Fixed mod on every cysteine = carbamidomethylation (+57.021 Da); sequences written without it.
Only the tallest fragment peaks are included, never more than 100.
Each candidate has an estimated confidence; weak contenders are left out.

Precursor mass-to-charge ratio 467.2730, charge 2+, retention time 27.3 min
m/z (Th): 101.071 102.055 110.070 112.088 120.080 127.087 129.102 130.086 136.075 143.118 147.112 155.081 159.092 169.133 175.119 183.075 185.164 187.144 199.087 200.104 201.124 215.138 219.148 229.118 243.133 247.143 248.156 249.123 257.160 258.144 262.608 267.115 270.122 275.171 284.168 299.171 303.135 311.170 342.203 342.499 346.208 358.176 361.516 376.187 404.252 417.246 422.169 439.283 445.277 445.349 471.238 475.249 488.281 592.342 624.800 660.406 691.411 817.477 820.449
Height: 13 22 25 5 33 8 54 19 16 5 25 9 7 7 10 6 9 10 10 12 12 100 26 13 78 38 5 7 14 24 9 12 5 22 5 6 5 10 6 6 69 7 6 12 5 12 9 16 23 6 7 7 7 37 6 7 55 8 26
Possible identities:
  IEVFVAQK, 99%
Monoisotopic mass: 932.5331 Da
Precursor error: -1.8 ppm
Explained intensity: 74%
Measured neutral mass: 932.531 Da
Residues whose order the peaks leave open: none
Annotation: 215.138 (a2), 243.133 (b2), 346.208 (y3), 691.411 (y6), 129.102 (y1-18), 247.143 (internal VF), 592.342 (y5), 120.080 (F immonium), 820.449 (y7), 219.148 (internal VF-28), 147.112 (y1), 258.144 (y2-17), 445.277 (y4), 102.055 (E immonium), 275.171 (y2), 130.086 (y1-17), 257.160 (y2-18), 101.071 (Q immonium), 229.118 (internal EV), 376.187 (internal EVF), 200.104 (internal AQ), 201.124 (internal EV-28), 417.246 (internal VFVA), 358.176 (internal EVF-18), 342.203 (b3), 299.171 (internal VAQ)

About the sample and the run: Sample details: organism: Plasmodium falciparum. Cleavage enzyme: trypsin. The data were collected using HCD fragmentation.